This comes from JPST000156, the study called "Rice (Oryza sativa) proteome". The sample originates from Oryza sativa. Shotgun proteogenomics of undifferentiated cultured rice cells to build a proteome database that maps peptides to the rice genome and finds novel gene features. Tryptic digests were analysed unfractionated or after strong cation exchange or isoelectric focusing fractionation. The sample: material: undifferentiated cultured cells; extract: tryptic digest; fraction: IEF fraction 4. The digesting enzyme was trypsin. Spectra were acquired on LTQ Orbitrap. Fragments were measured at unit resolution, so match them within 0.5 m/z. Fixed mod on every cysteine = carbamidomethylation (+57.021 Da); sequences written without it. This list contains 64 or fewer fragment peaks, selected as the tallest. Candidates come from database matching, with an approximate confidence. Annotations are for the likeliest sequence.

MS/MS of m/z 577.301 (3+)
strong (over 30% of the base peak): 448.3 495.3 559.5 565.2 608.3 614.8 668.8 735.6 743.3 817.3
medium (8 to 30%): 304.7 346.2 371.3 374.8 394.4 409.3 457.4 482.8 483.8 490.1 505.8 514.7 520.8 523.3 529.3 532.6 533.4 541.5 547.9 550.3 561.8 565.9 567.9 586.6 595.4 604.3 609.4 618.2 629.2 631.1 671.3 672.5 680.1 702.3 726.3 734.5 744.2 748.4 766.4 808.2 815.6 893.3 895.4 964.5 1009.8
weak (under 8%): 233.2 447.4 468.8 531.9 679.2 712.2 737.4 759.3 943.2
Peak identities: {"y3 +SCK": 394.4, "y4 +T": 495.3, "y5 +I": 608.3, "y5^2+": 304.7, "y7 +GT": 766.4, "y8^2+ +F": 457.4, "y9^2+ +D": 514.7, "y10^2+ +A": 550.3, "b3 +LKE": 371.3, "b6 +IFA": 702.3, "b7 +D": 817.3, "b7^2+": 409.3, "b8 +F": 964.5, "b8^2+": 482.8, "b10^2+ +GT": 561.8, "b11^2+ +I": 618.2, "b12^2+ +T": 668.8, "b13^2+ +S": 712.2}
Peptide call: LKEIFADFGTITSCK
Confidence: 0.99
Theoretical neutral mass: 1728.8757 Da
Explained intensity: 31%
Backbone bonds with an ion: 9 of 14